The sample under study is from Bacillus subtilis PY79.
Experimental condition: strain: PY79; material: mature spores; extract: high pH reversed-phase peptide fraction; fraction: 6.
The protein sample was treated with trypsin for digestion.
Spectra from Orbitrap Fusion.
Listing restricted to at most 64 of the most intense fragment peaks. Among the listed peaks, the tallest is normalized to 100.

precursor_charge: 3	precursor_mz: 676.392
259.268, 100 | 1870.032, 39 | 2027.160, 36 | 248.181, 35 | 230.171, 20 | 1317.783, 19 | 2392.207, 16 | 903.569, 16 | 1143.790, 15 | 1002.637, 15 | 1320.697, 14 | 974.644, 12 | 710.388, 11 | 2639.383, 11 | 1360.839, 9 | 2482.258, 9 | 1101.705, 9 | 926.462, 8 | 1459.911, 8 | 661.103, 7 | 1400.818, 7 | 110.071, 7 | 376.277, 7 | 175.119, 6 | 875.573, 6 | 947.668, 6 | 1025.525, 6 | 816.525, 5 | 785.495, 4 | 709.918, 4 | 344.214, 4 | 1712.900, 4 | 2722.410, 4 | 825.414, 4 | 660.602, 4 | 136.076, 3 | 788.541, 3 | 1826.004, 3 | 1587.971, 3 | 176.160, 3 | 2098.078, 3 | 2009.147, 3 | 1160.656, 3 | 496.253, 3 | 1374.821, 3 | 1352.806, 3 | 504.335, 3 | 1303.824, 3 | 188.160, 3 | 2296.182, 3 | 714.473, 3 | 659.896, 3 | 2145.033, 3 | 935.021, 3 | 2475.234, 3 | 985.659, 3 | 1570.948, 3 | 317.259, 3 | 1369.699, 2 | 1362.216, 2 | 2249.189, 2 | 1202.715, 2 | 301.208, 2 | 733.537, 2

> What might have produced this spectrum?
(tmt)-AK(tmt)GTSVVTDTIYSAR (very strong, 99%)

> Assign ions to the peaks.
parent (2027.160), tag ion (230.171), b(9) (1317.783), b(5) (903.569), b(6) (1002.637), a(6) (974.644), y(6) (710.388), b(7) (1101.705), y(8) (926.462), b(10)-H2O (1400.818), y(1) (175.119), a(5) (875.573), y(9) (1025.525), b(10)^2 (709.918), y(7) (825.414), immonium Y (136.076), y(4) (496.253), y(13) (1369.699), b(1) (301.208)

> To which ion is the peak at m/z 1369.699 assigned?
The peak at m/z 1369.699 comes from y(13), that is, the last 13 residues (GTSVVTDTIYSAR), charge 1+.

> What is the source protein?
UDP-N-acetylglucosamine 1-carboxyvinyltransferase 2 (murAB, P19670), residues 317 to 331.